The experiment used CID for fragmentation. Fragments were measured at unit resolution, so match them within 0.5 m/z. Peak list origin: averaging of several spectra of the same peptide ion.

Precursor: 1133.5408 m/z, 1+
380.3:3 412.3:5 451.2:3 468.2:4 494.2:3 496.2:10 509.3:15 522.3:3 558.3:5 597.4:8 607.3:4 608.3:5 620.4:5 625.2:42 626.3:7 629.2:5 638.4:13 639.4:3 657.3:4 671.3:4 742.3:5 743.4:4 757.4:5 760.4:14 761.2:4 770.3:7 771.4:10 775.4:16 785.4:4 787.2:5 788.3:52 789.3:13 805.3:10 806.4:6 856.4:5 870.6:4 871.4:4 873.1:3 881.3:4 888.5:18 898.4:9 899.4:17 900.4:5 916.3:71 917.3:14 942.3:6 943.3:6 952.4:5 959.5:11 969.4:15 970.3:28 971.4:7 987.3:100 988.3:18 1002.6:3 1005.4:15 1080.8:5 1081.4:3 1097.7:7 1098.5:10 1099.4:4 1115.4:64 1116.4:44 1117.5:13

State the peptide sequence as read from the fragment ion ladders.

The precursor at m/z 1133.5408, charge 1+, has a neutral mass of 1132.534 Da.

y series, read from the C-terminus, starting from water plus a proton (19.018):
y? 509.3: +490.3 = a gap, left open
y? 638.4: +129.1 = E
y? 775.4: +137.0 = H
Remaining mass between the last y ion and MH+: 358.1 = a gap, left open

We read the b series from the N-terminus, starting from a proton (1.007):
b? 496.2: +495.2 = a gap, left open
b? 625.2: +129.0 = E
b? 788.3: +163.1 = Y
b? 916.3: +128.0 = K/Q
b? 987.3: +71.0 = A
(MH+ - H2O) less the final b ion: 128.2 = K/Q

The steps fix <gap 358.1>HEY(K/Q)A(K/Q), where a mass stands for residues that they leave open.

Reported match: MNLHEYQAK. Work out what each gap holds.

358.1 = MNL (calculated 358.167)
Calculated mass 1132.534 Da; observed 1132.534 Da.

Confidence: 0.99
Fragment assignments:
496.2 b4
509.3 y4
597.4 a5
625.2 b5
626.3 b5+i
638.4 y5
639.4 y5+i
760.4 a6
775.4 y6
788.3 b6
789.3 b6+i
888.5 y7 or a7
898.4 b7-H2O
916.3 b7
917.3 b7+i
959.5 a8
969.4 b8-H2O
987.3 b8
988.3 b8+i
1115.4 parent-H2O